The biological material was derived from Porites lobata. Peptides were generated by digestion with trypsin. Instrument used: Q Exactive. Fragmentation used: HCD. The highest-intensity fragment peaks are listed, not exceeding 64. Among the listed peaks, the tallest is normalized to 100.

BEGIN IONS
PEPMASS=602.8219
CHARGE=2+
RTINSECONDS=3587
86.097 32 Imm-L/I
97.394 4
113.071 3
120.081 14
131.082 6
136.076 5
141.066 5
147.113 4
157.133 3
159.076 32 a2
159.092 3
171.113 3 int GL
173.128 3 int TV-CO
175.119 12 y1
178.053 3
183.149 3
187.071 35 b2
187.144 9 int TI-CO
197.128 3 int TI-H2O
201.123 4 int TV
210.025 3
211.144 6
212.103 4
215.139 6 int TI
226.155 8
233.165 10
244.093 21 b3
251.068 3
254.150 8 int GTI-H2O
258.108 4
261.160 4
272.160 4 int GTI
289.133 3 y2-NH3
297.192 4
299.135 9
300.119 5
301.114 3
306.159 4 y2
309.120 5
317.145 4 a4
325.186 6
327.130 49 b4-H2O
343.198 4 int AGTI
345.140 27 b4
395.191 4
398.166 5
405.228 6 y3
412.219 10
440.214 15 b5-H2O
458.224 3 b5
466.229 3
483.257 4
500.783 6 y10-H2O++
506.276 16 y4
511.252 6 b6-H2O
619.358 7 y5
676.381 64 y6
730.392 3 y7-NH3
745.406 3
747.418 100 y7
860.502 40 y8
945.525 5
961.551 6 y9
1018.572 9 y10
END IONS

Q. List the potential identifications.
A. DAGTIAGLTVMR [0.99]

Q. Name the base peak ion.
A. Ion y7 is the peak at m/z 747.418: the last 7 residues (AGLTVMR), charge 1+.

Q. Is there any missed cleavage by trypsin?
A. No missed sites.

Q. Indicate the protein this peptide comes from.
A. Uncharacterized protein (PLOB_00048033, A0ABN8N7H9), residues 192 to 203.